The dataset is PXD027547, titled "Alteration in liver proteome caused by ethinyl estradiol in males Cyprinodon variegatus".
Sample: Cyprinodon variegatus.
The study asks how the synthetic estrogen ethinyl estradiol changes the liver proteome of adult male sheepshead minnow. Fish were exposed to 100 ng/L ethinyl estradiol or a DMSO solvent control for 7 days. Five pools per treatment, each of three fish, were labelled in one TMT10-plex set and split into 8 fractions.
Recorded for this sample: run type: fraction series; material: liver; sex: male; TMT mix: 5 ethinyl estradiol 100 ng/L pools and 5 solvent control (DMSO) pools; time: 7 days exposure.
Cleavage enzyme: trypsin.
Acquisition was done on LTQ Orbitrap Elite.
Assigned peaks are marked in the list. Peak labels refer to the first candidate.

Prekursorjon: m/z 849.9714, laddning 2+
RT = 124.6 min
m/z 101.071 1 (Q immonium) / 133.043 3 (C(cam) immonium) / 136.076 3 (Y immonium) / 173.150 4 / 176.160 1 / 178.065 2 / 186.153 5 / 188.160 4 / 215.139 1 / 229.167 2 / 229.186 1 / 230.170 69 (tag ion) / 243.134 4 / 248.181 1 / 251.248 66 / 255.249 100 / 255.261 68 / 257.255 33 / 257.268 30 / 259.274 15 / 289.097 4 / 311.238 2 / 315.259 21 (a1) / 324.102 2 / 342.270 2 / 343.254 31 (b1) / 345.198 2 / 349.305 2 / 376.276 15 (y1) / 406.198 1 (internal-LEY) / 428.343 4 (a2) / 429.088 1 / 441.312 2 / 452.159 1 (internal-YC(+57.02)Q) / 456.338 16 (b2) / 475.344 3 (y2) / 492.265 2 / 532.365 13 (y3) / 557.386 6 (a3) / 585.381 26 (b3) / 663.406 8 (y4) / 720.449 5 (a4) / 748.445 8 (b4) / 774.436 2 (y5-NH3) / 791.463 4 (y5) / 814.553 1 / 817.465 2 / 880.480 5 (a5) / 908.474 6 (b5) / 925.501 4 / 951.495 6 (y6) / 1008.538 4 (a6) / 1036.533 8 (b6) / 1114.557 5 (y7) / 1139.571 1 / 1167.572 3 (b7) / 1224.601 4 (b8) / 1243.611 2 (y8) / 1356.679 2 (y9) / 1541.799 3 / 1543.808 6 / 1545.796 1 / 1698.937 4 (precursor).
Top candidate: (+229.16)-LLEYC(+57.02)QMGVK(+229.16)
ID confidence: near certain
Mods: a TMT 6/10/11-plex tag on the N-terminus, carbamidomethylation on C5 and a TMT 6/10/11-plex tag on K10; Molecular formula: C70[13C]8H129N15[15N]2O20S2; Monoisotopic mass: 1697.9250 Da; Precursor mass error: +1.9 ppm; Matched intensity: 44%; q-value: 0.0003